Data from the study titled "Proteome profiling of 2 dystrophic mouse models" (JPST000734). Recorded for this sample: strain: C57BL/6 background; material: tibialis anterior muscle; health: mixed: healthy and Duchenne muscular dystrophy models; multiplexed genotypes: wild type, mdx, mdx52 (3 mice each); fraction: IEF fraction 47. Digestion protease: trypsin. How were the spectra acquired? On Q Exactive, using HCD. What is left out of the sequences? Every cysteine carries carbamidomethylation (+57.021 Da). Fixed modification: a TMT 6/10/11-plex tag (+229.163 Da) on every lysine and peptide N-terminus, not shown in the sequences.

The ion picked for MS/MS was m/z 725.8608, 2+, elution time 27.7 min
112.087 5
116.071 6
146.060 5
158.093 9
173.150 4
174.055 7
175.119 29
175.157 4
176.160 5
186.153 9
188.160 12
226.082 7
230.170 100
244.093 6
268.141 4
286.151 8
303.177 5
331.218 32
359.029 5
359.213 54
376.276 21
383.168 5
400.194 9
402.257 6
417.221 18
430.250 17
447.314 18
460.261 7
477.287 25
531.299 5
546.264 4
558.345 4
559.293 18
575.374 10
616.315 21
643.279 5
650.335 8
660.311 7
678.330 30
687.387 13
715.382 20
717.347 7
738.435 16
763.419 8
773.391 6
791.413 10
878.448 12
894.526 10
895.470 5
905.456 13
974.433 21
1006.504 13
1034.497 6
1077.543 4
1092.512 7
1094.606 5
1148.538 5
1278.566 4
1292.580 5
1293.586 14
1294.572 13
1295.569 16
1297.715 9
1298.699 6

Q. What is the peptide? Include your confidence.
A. ETW[+31.9898]LNENQR
P(correct): 0.90

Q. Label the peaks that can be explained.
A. y1 (175.119), y2 (303.177), y3 (417.221), y4 (546.264), y5 (660.311), y6 (773.391), y8 (1092.512), b1 (359.213), b2 (460.261), b3 (678.330), b4 (791.413), b5 (905.456), b6 (1034.497), b7 (1148.538), y1-17 (158.093), y2-17 (286.151), y3-17 (400.194), y5-17 (643.279), y7-17 (974.433), a1 (331.218), a3 (650.335), a4 (763.419), a6 (1006.504), precursor-17^2 (717.347), Imm-R-17 (112.087), whole tag (230.170)

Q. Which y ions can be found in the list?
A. y1, y2, y3, y4, y5, y6 and y8.

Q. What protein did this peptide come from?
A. Spectrin beta chain, erythrocytic (Sptb, P15508), residues 427 to 435.